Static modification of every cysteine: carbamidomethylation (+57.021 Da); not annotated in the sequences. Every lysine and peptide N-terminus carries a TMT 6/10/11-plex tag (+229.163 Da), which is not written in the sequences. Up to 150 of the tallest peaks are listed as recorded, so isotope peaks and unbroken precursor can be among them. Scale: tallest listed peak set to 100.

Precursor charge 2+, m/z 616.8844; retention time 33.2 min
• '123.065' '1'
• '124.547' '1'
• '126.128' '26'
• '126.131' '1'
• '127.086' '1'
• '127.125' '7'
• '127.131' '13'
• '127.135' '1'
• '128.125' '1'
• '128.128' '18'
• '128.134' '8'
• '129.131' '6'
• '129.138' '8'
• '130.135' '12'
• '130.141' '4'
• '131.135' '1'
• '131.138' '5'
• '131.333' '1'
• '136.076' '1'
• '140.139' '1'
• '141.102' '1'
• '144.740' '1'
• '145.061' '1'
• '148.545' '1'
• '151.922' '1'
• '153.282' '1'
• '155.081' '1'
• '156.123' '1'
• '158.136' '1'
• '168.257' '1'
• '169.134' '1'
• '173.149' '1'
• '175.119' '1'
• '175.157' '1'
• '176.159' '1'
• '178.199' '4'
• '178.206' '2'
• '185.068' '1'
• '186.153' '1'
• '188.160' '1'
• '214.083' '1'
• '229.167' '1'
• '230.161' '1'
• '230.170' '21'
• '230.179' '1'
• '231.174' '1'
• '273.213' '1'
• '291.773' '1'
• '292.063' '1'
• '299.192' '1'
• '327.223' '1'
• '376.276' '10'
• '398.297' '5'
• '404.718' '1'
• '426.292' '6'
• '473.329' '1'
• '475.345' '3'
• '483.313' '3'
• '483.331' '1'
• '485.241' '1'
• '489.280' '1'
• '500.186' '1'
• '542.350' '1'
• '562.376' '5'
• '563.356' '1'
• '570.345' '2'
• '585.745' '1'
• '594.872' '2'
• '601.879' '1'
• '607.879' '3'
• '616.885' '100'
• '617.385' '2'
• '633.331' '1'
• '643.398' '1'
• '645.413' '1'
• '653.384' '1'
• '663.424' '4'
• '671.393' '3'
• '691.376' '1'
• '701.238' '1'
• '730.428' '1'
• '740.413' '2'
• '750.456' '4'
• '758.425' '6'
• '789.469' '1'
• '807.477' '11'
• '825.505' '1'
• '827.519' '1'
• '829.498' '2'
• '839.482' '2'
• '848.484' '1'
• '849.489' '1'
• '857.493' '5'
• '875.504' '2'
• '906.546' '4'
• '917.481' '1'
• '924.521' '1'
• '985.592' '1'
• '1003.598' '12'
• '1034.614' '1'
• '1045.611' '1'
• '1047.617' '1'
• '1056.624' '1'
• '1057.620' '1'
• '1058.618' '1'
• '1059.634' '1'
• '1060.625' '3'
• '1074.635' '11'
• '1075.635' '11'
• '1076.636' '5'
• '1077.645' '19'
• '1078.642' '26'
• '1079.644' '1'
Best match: PVGSTSVK
Est. probability: 99%
Also possible: none found
Calculated monoisotopic mass: 1231.7542 Da
Mass error: +0.1 ppm
Protein: PDZ and LIM domain protein 5 (Pdlim5, Q8CI51)
Protein positions: 351-358
Stretches of unproven order: none
Peak assignments: 126.128 is tag reporter; 126.131 is tag reporter; 127.125 is tag reporter; 127.131 is tag reporter; 127.135 is tag reporter; 128.125 is tag reporter; 128.128 is tag reporter; 128.134 is tag reporter; 129.131 is tag reporter; 129.138 is tag reporter; 130.135 is tag reporter; 130.141 is tag reporter; 131.135 is tag reporter; 131.138 is tag reporter; 230.170 is cleaved tag; 231.174 is cleaved tag iso1; 327.223 is b1; 376.276 is y1; 398.297 is a2; 426.292 is b2; 475.345 is y2; 483.313 is b3; 542.350 is a4; 562.376 is y3; 570.345 is b4; 607.879 is parent-H2O++; 616.885 is parent++; 617.385 is parent++ iso1; 643.398 is a5; 645.413 is y4-H2O; 653.384 is b5-H2O; 663.424 is y4; 671.393 is b5; 730.428 is a6; 740.413 is b6-H2O; 750.456 is y5; 758.425 is b6; 789.469 is y6-H2O; 807.477 is y6; 829.498 is a7; 839.482 is b7-H2O; 857.493 is b7; 906.546 is y7

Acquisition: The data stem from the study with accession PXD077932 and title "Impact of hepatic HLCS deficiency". The material is from Mus musculus. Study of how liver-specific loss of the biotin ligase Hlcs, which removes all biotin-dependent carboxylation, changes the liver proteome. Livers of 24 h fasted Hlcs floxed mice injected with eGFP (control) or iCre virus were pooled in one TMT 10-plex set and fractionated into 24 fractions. Sample conditions: run type: fraction series; material: liver; genotype: Hlcs floxed; time: 24 h fasted; tmt mix: eGFP-injected control and iCre-injected Hlcs liver knockout; fraction: 6. Digestion protease: trypsin. MS2 spectra: HCD, acquired on Orbitrap Fusion Lumos.